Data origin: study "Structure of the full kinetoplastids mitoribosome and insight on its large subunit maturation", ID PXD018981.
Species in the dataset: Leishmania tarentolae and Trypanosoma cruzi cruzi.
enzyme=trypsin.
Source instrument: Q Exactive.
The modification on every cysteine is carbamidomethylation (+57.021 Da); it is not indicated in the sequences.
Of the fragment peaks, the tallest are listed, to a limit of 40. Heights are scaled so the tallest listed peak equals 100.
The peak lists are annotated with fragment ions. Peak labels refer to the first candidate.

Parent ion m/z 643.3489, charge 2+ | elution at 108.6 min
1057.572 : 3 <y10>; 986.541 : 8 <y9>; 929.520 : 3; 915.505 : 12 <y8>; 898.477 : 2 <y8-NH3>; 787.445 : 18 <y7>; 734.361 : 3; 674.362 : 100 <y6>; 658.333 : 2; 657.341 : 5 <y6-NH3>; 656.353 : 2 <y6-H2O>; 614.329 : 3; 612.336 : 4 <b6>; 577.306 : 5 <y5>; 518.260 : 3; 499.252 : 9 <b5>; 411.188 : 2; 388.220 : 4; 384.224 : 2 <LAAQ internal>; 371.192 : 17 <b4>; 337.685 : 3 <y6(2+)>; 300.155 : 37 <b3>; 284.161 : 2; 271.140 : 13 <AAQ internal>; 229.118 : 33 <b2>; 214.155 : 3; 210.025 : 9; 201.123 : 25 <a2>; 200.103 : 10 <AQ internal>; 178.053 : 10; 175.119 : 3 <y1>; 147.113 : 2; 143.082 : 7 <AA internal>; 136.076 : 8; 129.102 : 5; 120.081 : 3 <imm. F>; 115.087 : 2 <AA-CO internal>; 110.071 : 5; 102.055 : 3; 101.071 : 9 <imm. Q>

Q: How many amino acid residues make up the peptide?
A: The peptide has 12 residues.

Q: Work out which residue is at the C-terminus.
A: Arginine (R).

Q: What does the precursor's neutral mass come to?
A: The value is 1284.683 Da, the product of (m/z − 1.00728) and 2.

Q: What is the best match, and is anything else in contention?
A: DLAAQIPPTFGR
Assignment confidence: 99%
Lower-ranked matches: none close

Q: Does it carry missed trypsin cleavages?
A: The peptide contains none.